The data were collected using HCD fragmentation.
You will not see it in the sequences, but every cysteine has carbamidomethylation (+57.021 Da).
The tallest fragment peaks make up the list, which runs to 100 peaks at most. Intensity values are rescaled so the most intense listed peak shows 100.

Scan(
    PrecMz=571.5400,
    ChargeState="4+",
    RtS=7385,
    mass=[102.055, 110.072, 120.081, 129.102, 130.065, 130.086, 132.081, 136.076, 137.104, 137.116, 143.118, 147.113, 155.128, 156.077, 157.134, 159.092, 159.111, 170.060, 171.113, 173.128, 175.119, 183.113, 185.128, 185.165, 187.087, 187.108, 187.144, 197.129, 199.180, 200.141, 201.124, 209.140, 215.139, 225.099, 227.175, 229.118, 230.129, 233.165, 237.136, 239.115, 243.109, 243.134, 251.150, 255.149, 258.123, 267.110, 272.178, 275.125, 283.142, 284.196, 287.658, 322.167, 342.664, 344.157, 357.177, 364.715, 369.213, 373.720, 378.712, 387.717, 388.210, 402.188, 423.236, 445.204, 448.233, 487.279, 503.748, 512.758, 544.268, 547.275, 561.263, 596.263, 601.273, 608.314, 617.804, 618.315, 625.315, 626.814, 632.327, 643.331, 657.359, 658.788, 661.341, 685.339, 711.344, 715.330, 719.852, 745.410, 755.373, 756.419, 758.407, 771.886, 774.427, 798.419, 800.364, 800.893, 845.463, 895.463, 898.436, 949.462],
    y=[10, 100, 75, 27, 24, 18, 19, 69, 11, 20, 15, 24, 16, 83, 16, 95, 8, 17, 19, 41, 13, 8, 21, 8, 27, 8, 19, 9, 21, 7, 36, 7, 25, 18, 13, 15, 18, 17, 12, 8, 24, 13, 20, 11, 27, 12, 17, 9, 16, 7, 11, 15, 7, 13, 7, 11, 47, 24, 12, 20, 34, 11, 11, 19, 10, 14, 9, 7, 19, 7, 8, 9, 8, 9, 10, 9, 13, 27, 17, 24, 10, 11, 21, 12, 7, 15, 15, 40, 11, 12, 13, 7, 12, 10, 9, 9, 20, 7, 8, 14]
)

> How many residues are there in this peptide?
The peptide has 20 residues.

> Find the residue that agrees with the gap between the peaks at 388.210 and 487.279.
A difference of 99.069 is observed; it matches valine (V), residue mass 99.068.

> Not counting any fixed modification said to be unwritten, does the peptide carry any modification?
None to report.

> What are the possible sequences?
LHHVSSLAWLDEHTLVTTSH
ID confidence: good, 90%
Close rivals: none

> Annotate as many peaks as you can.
{"102.055": "immonium E", "110.072": "immonium H", "156.077": "y(1)", "159.092": "immonium W", "225.099": "y(2)-H2O", "243.109": "y(2)", "251.150": "b(2)", "287.658": "b(5)^2", "322.167": "b(6)-H2O^2", "344.157": "y(3)", "378.712": "b(7)-H2O^2", "387.717": "b(7)^2", "388.210": "b(3)", "423.236": "b(8)^2", "445.204": "y(4)", "448.233": "y(8)^2", "487.279": "b(4)", "503.748": "y(9)-H2O^2", "512.758": "y(9)^2", "544.268": "y(5)", "561.263": "y(10)-H2O^2", "617.804": "y(11)-H2O^2", "626.814": "y(11)^2", "643.331": "b(6)-H2O", "657.359": "y(6)", "661.341": "b(6)", "719.852": "y(12)^2", "755.373": "y(13)^2", "756.419": "b(7)-H2O", "758.407": "y(7)", "774.427": "b(7)", "845.463": "b(8)", "895.463": "y(8)"}

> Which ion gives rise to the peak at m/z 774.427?
Ion: b(7). m/z: 774.427. Corresponds to the first 7 residues (LHHVSSL), charge 1+.

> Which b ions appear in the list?
b2, b3, b4, b5, b6, b7 and b8.